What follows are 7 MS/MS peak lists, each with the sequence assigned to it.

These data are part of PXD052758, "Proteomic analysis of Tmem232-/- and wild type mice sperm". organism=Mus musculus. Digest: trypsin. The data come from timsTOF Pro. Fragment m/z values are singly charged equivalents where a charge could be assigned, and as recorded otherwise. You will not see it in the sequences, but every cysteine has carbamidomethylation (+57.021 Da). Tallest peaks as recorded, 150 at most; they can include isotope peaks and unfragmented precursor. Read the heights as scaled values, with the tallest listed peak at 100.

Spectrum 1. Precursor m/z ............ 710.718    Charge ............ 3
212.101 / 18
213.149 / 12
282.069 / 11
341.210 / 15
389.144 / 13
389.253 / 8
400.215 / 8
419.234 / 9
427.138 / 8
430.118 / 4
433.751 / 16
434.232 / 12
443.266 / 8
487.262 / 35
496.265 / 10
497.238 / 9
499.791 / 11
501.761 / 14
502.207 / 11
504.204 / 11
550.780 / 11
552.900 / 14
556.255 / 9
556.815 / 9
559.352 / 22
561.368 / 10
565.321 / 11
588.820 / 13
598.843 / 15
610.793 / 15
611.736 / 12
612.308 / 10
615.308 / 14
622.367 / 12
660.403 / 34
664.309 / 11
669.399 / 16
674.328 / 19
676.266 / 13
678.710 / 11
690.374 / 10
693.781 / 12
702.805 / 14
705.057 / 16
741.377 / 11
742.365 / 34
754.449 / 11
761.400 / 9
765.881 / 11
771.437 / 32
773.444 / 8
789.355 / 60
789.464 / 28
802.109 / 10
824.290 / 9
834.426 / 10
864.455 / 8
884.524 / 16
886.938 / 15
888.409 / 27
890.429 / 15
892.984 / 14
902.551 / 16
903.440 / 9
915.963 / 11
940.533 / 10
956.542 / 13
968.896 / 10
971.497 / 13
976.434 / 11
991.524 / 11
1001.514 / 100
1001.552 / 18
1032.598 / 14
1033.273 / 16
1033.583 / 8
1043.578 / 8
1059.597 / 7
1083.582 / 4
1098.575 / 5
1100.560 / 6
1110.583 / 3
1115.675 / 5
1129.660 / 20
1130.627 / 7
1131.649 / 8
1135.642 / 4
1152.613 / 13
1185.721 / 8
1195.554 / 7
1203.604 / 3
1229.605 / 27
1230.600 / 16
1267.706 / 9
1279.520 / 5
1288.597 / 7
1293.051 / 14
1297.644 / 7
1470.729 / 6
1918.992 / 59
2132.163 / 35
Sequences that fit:
1) VLDFEHFLPMLQTVAKNK | 90%
Assigned peaks: y3 (389.253) | y4-NH3 (443.266) | y10-NH3++ (556.815) | y5 (559.352) | y10++ (565.321) | b10++ (615.308) | y6 (660.403) | p-NH3+++ (705.057) | y7-NH3 (771.437) | y8-NH3 (884.524) | b7 (888.409) | y15-H2O++ (892.984) | b8 (1001.514) | y9 (1032.598) | b9 (1098.575) | y10 (1129.660) | b10 (1229.605) | b10 13C (1230.600) | b12 (1470.729)

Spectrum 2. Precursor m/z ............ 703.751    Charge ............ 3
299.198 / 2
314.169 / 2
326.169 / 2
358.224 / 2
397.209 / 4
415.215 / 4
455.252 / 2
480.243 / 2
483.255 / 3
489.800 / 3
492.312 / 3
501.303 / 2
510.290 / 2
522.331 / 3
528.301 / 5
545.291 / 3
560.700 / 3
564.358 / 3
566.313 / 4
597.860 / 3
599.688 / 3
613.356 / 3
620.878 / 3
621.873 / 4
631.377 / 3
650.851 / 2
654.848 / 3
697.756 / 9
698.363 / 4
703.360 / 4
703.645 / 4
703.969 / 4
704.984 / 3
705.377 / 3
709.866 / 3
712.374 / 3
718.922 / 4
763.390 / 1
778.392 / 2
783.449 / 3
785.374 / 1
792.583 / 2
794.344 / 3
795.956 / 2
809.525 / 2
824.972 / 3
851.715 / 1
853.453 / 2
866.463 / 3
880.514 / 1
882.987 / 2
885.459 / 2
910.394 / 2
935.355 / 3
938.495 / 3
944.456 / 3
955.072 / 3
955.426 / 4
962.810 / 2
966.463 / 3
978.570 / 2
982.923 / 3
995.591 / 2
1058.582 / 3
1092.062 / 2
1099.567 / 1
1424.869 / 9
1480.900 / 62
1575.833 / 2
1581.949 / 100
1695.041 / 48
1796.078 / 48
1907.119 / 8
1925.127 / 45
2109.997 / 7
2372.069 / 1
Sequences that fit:
1) ALETLTGALFQRPPLIAAVK | 90%
Assigned peaks: y6-NH3++ (299.198) | b3 (314.169) | b4-H2O (397.209) | b4 (415.215) | b5-H2O (510.290) | b5 (528.301) | p-H2O+++ (697.756) | b15-H2O++ (795.956) | y14 (1480.900) | y15 (1581.949) | y16 (1695.041) | y17 (1796.078) | y18-H2O (1907.119) | y18 (1925.127)

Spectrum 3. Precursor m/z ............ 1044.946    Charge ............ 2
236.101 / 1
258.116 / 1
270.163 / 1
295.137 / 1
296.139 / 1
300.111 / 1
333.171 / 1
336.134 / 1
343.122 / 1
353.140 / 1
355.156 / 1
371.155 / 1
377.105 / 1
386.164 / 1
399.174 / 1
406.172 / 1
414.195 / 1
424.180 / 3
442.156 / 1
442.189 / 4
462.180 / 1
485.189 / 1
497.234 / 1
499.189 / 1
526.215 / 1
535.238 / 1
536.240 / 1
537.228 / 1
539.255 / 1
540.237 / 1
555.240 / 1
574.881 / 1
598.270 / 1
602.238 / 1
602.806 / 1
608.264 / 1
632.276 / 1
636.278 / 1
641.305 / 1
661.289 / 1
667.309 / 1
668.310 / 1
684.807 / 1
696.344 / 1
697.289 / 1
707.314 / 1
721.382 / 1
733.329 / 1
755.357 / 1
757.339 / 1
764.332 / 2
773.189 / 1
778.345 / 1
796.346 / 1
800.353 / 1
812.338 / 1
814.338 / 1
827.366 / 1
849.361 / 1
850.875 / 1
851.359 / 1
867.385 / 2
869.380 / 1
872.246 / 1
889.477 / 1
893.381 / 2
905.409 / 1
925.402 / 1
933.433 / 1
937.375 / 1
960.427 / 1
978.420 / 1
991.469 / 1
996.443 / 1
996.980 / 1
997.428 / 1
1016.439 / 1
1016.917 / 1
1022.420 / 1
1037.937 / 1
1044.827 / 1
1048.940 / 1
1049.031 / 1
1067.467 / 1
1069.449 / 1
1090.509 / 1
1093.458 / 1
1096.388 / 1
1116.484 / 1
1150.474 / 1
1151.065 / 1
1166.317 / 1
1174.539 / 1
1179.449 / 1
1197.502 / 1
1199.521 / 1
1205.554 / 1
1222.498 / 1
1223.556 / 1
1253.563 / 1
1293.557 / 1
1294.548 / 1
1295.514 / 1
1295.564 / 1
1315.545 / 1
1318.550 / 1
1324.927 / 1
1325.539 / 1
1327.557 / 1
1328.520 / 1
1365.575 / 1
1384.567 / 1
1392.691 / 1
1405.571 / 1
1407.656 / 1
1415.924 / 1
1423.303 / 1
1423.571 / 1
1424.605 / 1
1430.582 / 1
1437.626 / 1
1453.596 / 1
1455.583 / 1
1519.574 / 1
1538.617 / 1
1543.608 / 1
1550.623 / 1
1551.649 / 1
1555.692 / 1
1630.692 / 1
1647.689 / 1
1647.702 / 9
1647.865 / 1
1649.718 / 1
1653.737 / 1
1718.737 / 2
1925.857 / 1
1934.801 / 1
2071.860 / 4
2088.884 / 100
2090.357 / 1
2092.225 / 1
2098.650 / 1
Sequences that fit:
1) GPSEAPQEAEAEEGATSDGEK | 90%
Assigned peaks: y3 (333.171) | b4-H2O (353.140) | int(PQE) (355.156) | b4 (371.155) | a5 (414.195) | b5-H2O (424.180) | b5 (442.189) | y5 (535.238) | int(PQEAE) (555.240) | y6 (636.278) | b7 (667.309) | y7 (707.314) | y8 (764.332) | b8-H2O (778.345) | b8 (796.346) | b9-H2O (849.361) | y17-H2O++ (850.875) | y17-NH3++ (851.359) | b9 (867.385) | y9 (893.381) | b10-H2O (978.420) | y20++ (1016.439) | y10 (1022.420) | b11 (1067.467) | y11 (1093.458) | b12-NH3 (1179.449) | y12 (1222.498) | y13 (1293.557) | b13 (1325.539) | y14-NH3 (1405.571) | b15 (1453.596) | y15 (1550.623) | y16 (1647.702) | y17 (1718.737) | y19 (1934.801)

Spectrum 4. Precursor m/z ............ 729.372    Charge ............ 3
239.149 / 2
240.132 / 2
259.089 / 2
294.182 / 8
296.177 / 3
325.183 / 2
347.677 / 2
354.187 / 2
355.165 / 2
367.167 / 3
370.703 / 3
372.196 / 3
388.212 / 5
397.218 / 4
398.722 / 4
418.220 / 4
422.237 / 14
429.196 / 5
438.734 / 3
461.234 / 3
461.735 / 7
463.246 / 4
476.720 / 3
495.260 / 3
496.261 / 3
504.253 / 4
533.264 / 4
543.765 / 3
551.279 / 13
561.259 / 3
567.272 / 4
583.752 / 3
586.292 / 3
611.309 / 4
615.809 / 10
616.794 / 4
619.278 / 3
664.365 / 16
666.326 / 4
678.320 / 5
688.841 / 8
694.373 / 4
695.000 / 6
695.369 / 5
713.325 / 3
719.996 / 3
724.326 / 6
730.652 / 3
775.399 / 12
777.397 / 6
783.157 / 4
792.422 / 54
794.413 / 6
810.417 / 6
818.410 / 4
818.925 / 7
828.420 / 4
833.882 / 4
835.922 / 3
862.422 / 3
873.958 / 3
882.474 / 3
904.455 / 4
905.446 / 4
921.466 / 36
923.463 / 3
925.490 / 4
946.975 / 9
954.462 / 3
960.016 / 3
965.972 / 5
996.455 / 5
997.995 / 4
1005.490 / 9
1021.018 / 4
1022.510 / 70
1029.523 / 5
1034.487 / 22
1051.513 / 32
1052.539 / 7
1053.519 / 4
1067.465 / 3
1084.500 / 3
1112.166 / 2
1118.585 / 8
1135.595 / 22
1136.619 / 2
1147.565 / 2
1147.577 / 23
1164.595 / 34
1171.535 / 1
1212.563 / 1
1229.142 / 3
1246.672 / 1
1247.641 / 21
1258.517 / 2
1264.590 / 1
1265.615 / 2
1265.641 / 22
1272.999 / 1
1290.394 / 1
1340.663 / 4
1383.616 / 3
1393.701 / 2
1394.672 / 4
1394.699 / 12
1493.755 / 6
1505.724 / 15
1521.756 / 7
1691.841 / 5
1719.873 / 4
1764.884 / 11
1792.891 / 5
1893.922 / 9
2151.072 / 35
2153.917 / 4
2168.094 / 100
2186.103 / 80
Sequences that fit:
1) QKHTQAVEELTEQLEQFK | 99%
Assigned peaks: b2-H2O (239.149) | b2-NH3 (240.132) | int(EE) (259.089) | y2 (294.182) | b7-H2O++ (388.212) | b7++ (397.218) | y3 (422.237) | int(AVEE) (429.196) | y7++ (461.234) | b8++ (461.735) | b4 (495.260) | y4-H2O (533.264) | y4 (551.279) | y5 (664.365) | b12-H2O++ (688.841) | y6-NH3 (775.399) | y6 (792.422) | b14++ (818.410) | b8-H2O (904.455) | b8-NH3 (905.446) | y7 (921.466) | b16++ (946.975) | y8-NH3 (1005.490) | y17-NH3++ (1021.018) | y8 (1022.510) | y17++ (1029.523) | b9-NH3 (1034.487) | b9 (1051.513) | y9 (1135.595) | b10-NH3 (1147.577) | b10 (1164.595) | b11-H2O (1247.641) | b11 (1265.641) | b12 (1394.699) | b13-NH3 (1505.724) | y14 (1691.841) | b15 (1764.884) | y15 (1792.891) | p (2186.103)

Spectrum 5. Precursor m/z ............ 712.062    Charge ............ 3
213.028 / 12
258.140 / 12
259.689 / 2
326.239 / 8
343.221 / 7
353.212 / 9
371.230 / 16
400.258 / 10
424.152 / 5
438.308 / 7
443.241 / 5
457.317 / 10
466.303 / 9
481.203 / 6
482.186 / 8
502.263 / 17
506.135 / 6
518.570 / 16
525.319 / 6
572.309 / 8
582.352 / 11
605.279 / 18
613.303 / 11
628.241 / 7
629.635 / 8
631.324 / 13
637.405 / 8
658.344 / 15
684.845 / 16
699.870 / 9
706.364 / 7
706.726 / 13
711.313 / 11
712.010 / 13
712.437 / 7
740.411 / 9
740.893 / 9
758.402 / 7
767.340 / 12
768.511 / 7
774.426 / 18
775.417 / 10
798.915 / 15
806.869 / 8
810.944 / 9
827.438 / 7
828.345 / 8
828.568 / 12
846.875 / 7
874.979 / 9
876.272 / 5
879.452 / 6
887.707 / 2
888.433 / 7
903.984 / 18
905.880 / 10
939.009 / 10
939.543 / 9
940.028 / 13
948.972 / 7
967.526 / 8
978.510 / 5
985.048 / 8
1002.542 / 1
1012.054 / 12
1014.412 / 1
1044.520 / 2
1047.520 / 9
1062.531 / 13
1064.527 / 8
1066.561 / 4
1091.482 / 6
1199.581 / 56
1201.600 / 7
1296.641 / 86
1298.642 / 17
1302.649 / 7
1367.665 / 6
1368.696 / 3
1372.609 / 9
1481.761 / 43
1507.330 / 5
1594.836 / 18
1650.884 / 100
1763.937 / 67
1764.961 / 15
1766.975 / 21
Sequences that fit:
1) IGSLLGLLAPHSCDTLPTIR | 90%
Assigned peaks: b3 (258.140) | b4-H2O (353.212) | b4 (371.230) | b5-H2O (466.303) | y5-NH3 (582.352) | y13++ (740.893) | y17++ (939.009) | y19-NH3++ (1002.542) | y9-H2O (1044.520) | y9 (1062.531) | y10 (1199.581) | y11 (1296.641) | y12 (1367.665) | y15 (1650.884) | y16 (1763.937)

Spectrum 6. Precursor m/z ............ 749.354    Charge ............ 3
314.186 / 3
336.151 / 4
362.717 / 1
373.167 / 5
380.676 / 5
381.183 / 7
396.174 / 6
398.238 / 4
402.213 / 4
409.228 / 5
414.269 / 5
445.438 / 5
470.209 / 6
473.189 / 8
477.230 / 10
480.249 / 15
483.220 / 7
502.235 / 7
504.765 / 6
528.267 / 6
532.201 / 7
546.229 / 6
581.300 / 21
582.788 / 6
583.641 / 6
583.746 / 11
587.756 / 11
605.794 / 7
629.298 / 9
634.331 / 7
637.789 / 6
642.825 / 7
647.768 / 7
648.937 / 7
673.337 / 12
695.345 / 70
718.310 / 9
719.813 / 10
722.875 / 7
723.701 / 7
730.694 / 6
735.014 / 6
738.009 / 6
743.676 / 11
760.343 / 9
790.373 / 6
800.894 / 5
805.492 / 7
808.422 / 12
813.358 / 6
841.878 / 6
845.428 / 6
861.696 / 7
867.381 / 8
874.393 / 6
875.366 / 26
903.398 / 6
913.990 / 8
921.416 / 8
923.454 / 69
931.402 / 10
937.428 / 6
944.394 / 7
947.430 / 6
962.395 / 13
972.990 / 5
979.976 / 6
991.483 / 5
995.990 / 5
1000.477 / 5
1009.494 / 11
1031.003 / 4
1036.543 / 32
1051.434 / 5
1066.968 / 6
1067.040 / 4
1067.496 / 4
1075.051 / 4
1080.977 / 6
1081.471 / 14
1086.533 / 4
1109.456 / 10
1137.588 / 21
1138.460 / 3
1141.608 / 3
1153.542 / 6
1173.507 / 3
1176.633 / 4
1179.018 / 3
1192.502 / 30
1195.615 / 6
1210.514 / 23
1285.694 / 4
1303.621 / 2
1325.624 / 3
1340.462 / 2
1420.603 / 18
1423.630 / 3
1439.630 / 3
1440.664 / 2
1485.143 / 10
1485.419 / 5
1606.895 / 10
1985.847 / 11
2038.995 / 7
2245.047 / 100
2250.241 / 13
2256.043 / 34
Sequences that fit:
1) RSQEQMDSFTLDINTAYAR | 99%
Assigned peaks: int(SFT) (336.151) | b6++ (380.676) | b8-NH3++ (473.189) | int(FTLD) (477.230) | y4 (480.249) | b4-H2O (483.220) | b9-H2O++ (546.229) | y5 (581.300) | b5 (629.298) | y11++ (642.825) | y6 (695.345) | b12++ (719.813) | p-NH3+++ (743.676) | b6 (760.343) | y7 (808.422) | b7 (875.366) | y8 (923.454) | b8-H2O (944.394) | b8 (962.395) | y9 (1036.543) | a9 (1081.471) | b9 (1109.456) | y10 (1137.588) | b10-H2O (1192.502) | b10 (1210.514) | b12-H2O (1420.603)

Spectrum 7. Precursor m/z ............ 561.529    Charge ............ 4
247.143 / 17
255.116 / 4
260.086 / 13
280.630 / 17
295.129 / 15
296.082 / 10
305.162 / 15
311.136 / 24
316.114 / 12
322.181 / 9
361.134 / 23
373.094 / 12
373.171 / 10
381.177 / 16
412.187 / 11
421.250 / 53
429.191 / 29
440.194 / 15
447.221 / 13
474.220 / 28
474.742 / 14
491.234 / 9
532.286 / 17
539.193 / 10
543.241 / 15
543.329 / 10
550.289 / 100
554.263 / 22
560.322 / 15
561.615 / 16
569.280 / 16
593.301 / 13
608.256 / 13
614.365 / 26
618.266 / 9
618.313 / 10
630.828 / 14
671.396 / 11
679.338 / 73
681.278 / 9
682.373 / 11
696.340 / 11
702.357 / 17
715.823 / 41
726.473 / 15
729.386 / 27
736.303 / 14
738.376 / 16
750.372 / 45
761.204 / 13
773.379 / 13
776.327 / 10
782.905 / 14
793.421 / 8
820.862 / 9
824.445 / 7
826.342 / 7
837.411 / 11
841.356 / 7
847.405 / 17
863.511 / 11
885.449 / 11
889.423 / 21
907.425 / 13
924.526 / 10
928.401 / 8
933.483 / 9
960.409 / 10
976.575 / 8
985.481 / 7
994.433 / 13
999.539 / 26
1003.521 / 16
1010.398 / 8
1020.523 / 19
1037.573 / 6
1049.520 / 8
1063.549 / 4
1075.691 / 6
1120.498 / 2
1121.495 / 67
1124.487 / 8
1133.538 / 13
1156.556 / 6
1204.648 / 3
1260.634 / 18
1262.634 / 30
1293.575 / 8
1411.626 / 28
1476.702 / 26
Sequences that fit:
1) SGDTLLLLHHGDFSAEEVFR | 99%
Assigned peaks: b3 (260.086) | y2-NH3 (305.162) | y2 (322.181) | b4 (361.134) | y3 (421.250) | b5 (474.220) | y4-H2O (532.286) | y4 (550.289) | b6-H2O (569.280) | y5 (679.338) | b7-H2O (682.373) | y12++ (715.823) | b14-H2O++ (738.376) | y6 (750.372) | y7 (837.411) | b16++ (847.405) | y15++ (885.449) | y16-NH3++ (933.483) | y11 (1293.575)